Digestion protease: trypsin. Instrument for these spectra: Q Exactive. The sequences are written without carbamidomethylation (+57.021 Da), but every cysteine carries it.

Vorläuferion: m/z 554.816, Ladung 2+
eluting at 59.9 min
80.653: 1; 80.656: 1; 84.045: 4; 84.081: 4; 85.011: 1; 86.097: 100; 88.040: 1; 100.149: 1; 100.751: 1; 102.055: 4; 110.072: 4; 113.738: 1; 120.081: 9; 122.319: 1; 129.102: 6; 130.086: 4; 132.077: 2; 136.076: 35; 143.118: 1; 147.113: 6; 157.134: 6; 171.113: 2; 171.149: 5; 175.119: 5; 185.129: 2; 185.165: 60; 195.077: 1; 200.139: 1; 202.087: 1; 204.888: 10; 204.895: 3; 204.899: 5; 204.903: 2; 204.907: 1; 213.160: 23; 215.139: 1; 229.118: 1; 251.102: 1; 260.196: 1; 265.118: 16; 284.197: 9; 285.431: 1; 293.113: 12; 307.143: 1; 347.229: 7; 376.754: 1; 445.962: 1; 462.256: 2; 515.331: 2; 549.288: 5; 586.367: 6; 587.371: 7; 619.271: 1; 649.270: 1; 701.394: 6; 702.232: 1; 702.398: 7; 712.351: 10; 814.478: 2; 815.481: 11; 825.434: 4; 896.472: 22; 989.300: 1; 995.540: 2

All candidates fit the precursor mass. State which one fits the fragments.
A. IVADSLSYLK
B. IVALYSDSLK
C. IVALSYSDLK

B, i.e. IVALYSDSLK. Number of matched b and y ions: 7 for A, 11 for B and 9 for C.

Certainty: 99%
Peak assignments:
m/z 86.097: L/I immonium
m/z 185.165: a2
m/z 136.076: Y immonium
m/z 213.160: b2
m/z 896.472: y8
m/z 712.351: y6
m/z 284.197: b3
m/z 347.229: y3
m/z 147.113: y1
m/z 157.134: internal AL-CO
m/z 129.102: y1-H2O
m/z 549.288: y5
m/z 825.434: y7
m/z 84.081: K-NH3 immonium
m/z 130.086: y1-NH3
m/z 462.256: y4
m/z 171.113: internal VA
m/z 995.540: y9
m/z 185.129: internal AL
m/z 143.118: internal VA-CO
m/z 88.040: D immonium
m/z 260.196: y2
m/z 251.102: internal YS